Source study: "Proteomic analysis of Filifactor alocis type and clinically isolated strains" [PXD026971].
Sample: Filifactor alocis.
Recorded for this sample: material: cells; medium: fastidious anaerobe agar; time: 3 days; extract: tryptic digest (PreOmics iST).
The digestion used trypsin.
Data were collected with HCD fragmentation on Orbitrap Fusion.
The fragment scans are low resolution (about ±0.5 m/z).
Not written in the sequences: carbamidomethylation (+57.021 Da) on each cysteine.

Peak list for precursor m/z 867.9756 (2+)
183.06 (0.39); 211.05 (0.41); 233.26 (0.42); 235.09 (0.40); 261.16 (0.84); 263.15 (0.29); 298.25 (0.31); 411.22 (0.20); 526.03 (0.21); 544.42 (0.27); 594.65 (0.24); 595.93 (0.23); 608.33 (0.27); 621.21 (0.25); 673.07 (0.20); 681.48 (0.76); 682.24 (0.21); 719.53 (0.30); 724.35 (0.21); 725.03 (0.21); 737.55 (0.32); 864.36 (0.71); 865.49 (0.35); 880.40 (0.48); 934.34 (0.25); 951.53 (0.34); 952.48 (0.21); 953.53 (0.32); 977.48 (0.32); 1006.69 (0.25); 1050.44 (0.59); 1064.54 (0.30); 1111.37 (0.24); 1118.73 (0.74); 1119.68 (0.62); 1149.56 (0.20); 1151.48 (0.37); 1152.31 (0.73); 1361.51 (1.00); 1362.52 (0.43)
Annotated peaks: y5 (621.21); y8 +GDA (864.36); y9 +L (977.48); y10 +S (1064.54); y11 +S (1151.48); y13 +PL (1361.51); y13++ (681.48); b2 +LF (261.16); a2 (233.26); y8 isotope (865.49); y13 isotope (1362.52)
Sequence: LFLPLSSLGDAFGLER, 90%
PTMs: none
Molecular formula: C81H127N19O23
Precursor error: +0.8 ppm
Bonds covered: 7 of 15
Protein: Copper amine oxidase domain protein (HMPREF0389_01546, D6GTV7)
Location: 635-650
Species: Filifactor alocis
Precursor neutral mass: 1733.937 Da
Order taken from the database: L1-F2, P4-L5, G9-A11, F12-R16